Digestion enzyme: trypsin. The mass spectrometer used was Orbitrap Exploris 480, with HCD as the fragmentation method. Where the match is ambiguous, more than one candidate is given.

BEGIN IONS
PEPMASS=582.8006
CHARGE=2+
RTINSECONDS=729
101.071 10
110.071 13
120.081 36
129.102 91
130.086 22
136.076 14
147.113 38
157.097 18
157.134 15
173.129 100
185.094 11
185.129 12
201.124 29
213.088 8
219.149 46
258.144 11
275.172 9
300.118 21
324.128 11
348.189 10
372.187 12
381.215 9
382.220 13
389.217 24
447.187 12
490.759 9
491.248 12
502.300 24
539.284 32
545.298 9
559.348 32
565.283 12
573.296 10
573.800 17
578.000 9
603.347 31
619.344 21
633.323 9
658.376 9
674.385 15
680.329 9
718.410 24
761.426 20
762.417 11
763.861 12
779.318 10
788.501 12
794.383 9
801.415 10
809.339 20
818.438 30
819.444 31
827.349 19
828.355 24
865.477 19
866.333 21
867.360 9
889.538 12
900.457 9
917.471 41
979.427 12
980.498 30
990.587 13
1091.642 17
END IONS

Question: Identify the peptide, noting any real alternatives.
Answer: SPDFVKEGSAK, 0.99

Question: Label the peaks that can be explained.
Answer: 120.081 imm(F) | 129.102 y1-H2O+ | 130.086 y1-NH3+ | 147.113 y1+ | 157.097 a2+ | 185.094 b2+ | 201.124 y2-NH3+ | 300.118 b3+ | 447.187 b4+ | 490.759 y9++ | 491.248 y5+ | 539.284 y10++ | 573.800 prec-H2O++ | 619.344 y6+ | 718.410 y7+ | 865.477 y8+ | 980.498 y9+
Probable co-eluting peptide: KVESTITTTTKPTTIK [z=3] - 545.298 b5+ | 559.348 y5+ | 658.376 b6+ | 889.538 y8+ | 990.587 y9+